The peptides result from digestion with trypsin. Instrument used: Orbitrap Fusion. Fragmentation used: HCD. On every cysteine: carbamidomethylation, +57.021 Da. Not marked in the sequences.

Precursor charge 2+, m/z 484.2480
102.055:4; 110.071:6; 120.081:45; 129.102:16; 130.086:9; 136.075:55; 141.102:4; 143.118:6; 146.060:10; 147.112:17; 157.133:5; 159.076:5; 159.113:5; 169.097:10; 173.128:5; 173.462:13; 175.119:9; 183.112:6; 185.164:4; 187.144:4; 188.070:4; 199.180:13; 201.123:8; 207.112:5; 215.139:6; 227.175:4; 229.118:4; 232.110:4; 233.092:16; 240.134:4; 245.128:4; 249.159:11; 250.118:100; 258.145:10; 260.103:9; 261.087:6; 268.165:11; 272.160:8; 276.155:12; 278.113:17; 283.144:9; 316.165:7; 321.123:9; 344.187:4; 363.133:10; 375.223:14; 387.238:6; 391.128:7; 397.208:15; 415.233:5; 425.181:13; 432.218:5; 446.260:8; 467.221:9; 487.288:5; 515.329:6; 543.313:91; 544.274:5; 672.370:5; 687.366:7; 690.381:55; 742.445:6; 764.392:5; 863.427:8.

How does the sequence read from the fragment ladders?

Precursor record: m/z 484.2480 | charge 2+ | neutral mass 966.481 Da.

y series | from C-terminus | start H2O + H+ (19.018):
y1 147.112: +128.094 = K
y2 276.155: +129.043 = E
y3 375.223: +99.068 = V
y4 446.260: +71.037 = A
y5 543.313: +97.053 = P
y6 690.381: +147.068 = F
Going from the last y ion to the whole peptide (MH+): 277.11 = perhaps N + Y (order unknown)

b series, N-terminal residue first, counted from a proton (1.007):
b2 278.113: +277.106 = perhaps N + Y (order unknown)
b3 425.181: +147.068 = F

Sequence with mass gaps: [gap 277.106]FPAVEK.

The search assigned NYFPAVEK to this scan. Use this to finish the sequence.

The gap of 277.106 is NY, calculated 277.106.
Total: 966.481 Da calculated, 966.481 Da from the precursor.

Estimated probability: 0.99
Peak assignments: 147.112 (y_1) | 276.155 (y_2) | 375.223 (y_3) | 446.260 (y_4) | 543.313 (y_5) | 272.160 (y_5++) | 690.381 (y_6) | 278.113 (b_2) | 425.181 (b_3) | 129.102 (y_1-H2O) | 130.086 (y_1-NH3) | 258.145 (y_2-H2O) | 672.370 (y_6-H2O) | 260.103 (b_2-H2O) | 261.087 (b_2-NH3) | 250.118 (a_2) | 141.102 (int(PA-CO)) | 169.097 (int(PA)) | 201.123 (int(VE-CO)) | 229.118 (int(VE)) | 245.128 (int(FP)) | 268.165 (int(PAV)) | 316.165 (int(FPA)) | 397.208 (int(PAVE)) | 415.233 (int(FPAV)) | 102.055 (imm(E)) | 120.081 (imm(F)) | 136.075 (imm(Y))